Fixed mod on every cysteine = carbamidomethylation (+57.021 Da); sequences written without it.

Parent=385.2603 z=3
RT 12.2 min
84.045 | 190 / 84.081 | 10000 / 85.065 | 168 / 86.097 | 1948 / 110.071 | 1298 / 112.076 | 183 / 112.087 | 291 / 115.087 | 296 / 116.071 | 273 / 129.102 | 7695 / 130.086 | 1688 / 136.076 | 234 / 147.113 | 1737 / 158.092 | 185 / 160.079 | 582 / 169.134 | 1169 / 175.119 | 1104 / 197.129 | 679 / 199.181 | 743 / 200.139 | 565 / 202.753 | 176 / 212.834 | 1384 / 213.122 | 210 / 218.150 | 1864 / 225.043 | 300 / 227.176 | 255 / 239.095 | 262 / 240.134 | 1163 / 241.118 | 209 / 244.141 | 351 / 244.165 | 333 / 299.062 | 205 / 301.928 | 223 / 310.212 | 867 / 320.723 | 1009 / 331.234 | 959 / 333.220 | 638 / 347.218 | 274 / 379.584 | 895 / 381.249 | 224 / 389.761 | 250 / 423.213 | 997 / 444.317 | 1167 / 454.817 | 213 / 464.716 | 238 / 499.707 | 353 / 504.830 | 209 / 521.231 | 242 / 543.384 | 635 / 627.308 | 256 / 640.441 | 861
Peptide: KEKKPVLIAK (very strong)
Elemental formula: C54H100N14O13; Monoisotopic mass: 1152.7594 Da; Intensity explained: 70%; Cleavages seen: 6 of 9; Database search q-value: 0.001; Residues whose order the peaks leave open: K1-K4
Assignments:
84.045 | 190 (immonium E-H2O) / 84.081 | 10000 (immonium K-NH3) / 85.065 | 168 (none) / 86.097 | 1948 (immonium L/I) / 110.071 | 1298 (none) / 112.076 | 183 (none) / 112.087 | 291 (none) / 115.087 | 296 (none) / 116.071 | 273 (none) / 129.102 | 7695 (y1-H2O) / 130.086 | 1688 (y1-NH3) / 136.076 | 234 (none) / 147.113 | 1737 (y1) / 158.092 | 185 (none) / 160.079 | 582 (none) / 169.134 | 1169 (none) / 175.119 | 1104 (none) / 197.129 | 679 (none) / 199.181 | 743 (none) / 200.139 | 565 (y2-H2O) / 202.753 | 176 (none) / 212.834 | 1384 (none) / 213.122 | 210 (none) / 218.150 | 1864 (y2) / 225.043 | 300 (none) / 227.176 | 255 (none) / 239.095 | 262 (none) / 240.134 | 1163 (b2-H2O) / 241.118 | 209 (b2-NH3) / 244.141 | 351 (none) / 244.165 | 333 (none) / 299.062 | 205 (none) / 301.928 | 223 (none) / 310.212 | 867 (internal-PVL) / 320.723 | 1009 (y6++) / 331.234 | 959 (y3) / 333.220 | 638 (none) / 347.218 | 274 (b6-NH3++) / 379.584 | 895 (prec-NH3+++) / 381.249 | 224 (none) / 389.761 | 250 (none) / 423.213 | 997 (none) / 444.317 | 1167 (y4) / 454.817 | 213 (none) / 464.716 | 238 (none) / 499.707 | 353 (none) / 504.830 | 209 (y9-NH3++) / 521.231 | 242 (none) / 543.384 | 635 (y5) / 627.308 | 256 (none) / 640.441 | 861 (y6)

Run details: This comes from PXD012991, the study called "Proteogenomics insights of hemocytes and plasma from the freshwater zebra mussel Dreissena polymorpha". The sample was taken from Dreissena polymorpha. Proteins were subjected to digestion with trypsin. For these measurements the instrument was Q Exactive.